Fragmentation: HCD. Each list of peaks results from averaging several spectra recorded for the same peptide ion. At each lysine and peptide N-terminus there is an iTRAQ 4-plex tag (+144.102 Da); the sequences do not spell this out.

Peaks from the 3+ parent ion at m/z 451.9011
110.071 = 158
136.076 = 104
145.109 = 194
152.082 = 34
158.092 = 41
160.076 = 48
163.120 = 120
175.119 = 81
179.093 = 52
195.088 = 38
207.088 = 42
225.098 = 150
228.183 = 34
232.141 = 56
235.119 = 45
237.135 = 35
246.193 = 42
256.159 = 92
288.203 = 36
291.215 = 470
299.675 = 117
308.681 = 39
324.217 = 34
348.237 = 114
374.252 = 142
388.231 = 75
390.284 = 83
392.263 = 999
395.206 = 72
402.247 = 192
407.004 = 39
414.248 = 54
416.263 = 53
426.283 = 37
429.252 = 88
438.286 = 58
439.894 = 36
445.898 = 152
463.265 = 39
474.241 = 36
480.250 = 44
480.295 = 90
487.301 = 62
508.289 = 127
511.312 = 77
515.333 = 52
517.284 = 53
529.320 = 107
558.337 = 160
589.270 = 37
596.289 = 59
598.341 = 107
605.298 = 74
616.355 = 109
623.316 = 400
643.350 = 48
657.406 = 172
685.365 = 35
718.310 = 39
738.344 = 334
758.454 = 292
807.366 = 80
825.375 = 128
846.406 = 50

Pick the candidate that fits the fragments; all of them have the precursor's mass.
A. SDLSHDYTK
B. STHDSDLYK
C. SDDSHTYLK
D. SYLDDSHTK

D - SYLDDSHTK. How many b and y ions match? 3 for A, 2 for B, 2 for C and 13 for D.

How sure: 99%
Annotation:
291.215  y1 +K
392.263  y2 +T
529.320  y3 +H
616.355  y4 +S
308.681  y4++
846.406  y6 +DD
480.250  y7++ +L
232.141  b1 +S
395.206  b2 +Y
508.289  b3 +L
623.316  b4 +D
738.344  b5 +D
825.375  b6 +S
374.252  y2-H2O
511.312  y3-H2O
256.159  y3-H2O++
598.341  y4-H2O
299.675  y4-H2O++
807.366  b6-H2O
480.295  a3
445.898  precursor-H2O+++
207.088  internal-SH-H2O
225.098  internal-SH
110.071  immonium H
136.076  immonium Y
145.109  cleaved tag